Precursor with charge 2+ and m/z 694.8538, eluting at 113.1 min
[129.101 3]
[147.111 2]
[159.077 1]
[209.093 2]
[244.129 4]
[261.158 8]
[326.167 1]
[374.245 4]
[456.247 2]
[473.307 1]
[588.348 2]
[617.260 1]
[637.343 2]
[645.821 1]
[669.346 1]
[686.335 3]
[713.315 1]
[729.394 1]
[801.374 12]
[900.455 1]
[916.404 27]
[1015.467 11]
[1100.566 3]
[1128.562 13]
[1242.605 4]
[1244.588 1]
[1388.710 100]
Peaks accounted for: {"147.111": "y1", "261.158": "y2", "374.245": "y3", "473.307": "y4", "637.343": "y11++", "686.335": "b6", "801.374": "b7", "916.404": "b8", "1015.467": "b9", "1128.562": "b10", "1242.605": "b11", "244.129": "y2-NH3", "159.077": "a2", "1100.566": "a10", "1388.710": "p"}
Peptide call: DALRETDDVLNK
Probability correct: 90%
Could also be: none
Modifications: none
Calculated mass: 1387.6943 Da
Backbone bonds with an ion: 7 of 11
Precursor neutral mass: 1387.693 Da

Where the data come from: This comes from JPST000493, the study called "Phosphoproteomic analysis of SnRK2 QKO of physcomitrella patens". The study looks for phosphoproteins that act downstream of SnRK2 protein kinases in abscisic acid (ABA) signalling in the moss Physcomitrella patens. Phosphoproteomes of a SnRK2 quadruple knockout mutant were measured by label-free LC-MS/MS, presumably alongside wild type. Conditions of this sample: organism: Physcomitrella patens. Digest: trypsin. The spectra were recorded on TripleTOF 5600.